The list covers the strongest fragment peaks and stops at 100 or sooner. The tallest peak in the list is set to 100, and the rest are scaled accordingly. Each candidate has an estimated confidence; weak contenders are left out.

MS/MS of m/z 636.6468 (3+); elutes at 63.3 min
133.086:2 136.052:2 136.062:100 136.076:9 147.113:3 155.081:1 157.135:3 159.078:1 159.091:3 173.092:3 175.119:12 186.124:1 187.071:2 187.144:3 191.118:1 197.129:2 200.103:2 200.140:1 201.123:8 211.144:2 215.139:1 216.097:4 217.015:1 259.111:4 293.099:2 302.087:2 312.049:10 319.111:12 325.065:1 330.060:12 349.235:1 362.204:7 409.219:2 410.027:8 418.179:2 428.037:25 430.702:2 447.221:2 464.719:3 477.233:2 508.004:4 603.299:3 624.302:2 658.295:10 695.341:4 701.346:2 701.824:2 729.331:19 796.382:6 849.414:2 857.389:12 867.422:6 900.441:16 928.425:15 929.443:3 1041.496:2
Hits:
#1 DREAWAQAIATAFDSQK: firm, 99%
Chemical formula: C83H126N24O28 | Error: +0.6 ppm | Backbone bonds with an ion: 11 of 16 | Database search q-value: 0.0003 | Measured neutral mass: 1906.919 Da | Order taken from the database: D1-W5, S15-Q16
Matched peaks:
147.113 y1
159.091 imm. W
173.092 y3-NH3 2+
362.204 y3
464.719 b8 2+
477.233 y4
624.302 y5
658.295 b5
695.341 y6
729.331 b6
796.382 y7
849.414 y8-H2O
857.389 b7
867.422 y8
928.425 b8
1041.496 b9

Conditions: Peptides were generated by digestion with trypsin.